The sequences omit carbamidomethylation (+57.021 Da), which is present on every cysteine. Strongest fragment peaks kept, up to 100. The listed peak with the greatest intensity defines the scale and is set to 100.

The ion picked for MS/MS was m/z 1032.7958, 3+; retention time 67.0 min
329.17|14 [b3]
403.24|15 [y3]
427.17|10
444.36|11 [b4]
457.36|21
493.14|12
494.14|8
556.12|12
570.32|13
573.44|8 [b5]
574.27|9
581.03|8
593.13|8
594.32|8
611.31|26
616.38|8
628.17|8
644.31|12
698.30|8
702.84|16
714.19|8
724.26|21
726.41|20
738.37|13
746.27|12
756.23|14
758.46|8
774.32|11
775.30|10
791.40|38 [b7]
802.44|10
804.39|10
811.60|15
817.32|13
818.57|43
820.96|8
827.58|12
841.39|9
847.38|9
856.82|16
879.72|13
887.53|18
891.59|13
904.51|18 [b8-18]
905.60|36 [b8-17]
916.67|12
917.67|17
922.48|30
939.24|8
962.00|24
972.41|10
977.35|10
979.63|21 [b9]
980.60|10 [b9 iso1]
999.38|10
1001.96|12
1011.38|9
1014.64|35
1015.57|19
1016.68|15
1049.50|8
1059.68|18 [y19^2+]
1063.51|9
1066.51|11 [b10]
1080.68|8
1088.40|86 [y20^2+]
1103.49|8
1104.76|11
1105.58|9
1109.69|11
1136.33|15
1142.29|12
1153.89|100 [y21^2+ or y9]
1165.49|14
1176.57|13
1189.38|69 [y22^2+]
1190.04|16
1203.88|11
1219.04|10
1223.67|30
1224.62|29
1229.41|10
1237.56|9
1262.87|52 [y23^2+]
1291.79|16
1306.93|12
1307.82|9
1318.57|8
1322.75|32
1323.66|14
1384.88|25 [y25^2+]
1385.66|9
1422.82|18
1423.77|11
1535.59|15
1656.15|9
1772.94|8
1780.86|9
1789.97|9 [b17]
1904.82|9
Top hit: TNLDEFAMGSSTETSAFGPTHNPWDLDR
Posterior probability: 90%
Next best: none close
Modifications: none | Chemical formula: C133H194N36O48S | Calculated monoisotopic mass: 3095.3567 Da | Error: +2.9 ppm | Share of listed intensity explained: 33%

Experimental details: This sample is of Cutibacterium granulosum DSM 20700 origin. Proteins were cut into peptides with trypsin. Mass spectrometer Orbitrap Fusion Lumos, fragmentation CID. Fragment masses are of low resolution, good to about 0.5 m/z.